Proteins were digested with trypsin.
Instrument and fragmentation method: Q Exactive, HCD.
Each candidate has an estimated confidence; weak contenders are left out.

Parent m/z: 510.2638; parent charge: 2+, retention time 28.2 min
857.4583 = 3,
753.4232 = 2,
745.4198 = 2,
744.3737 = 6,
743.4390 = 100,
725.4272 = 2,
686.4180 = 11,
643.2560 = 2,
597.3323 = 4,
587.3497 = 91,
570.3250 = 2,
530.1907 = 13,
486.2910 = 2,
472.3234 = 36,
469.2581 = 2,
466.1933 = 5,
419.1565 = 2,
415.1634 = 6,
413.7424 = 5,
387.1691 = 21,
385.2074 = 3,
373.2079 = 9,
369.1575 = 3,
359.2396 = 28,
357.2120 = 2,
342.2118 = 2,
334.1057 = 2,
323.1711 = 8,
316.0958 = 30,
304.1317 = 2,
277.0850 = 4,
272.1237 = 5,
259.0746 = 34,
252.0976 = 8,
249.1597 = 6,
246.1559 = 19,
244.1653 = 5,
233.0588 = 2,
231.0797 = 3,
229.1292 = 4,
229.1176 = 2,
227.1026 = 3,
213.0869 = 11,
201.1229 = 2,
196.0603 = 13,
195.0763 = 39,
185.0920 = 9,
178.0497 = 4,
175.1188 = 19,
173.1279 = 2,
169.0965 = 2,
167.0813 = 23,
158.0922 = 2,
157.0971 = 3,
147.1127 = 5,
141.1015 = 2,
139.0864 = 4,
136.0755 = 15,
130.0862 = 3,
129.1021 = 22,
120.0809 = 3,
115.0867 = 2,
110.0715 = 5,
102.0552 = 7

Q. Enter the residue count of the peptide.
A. Its length is 9 residues.

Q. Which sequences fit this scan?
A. EM(+15.99)GVDIIAR, probability 99%

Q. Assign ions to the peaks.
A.
mz,ion
102.06,a_1
129.10,internal GV-CO
157.10,internal GV
158.09,y_1-NH3
175.12,y_1
201.12,internal DI-CO
213.09,b_2-CH4SO
229.12,internal DI
229.13,y_2-NH3
246.16,y_2
259.07,b_2-H2O
272.12,internal GVD
277.09,b_2
304.13,internal M(+15.99)GV
316.10,b_3-H2O
334.11,b_3
342.21,y_3-NH3
359.24,y_3
385.21,internal GVDI
415.16,b_4-H2O
419.16,internal M(+15.99)GVD
472.32,y_4
530.19,b_5-H2O
570.33,y_5-NH3
587.35,y_5
686.42,y_6
725.43,y_7-H2O
743.44,y_7

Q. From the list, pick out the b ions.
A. b2 and b3.

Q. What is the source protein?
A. Caveolae-associated protein 4 (CAVIN4, Q5BKX8), residues 291 to 299.

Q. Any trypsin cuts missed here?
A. Count: 0.

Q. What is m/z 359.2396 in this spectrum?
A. m/z 359.2396 is assigned as y_3, that is, the last 3 residues (IAR), charge 1+.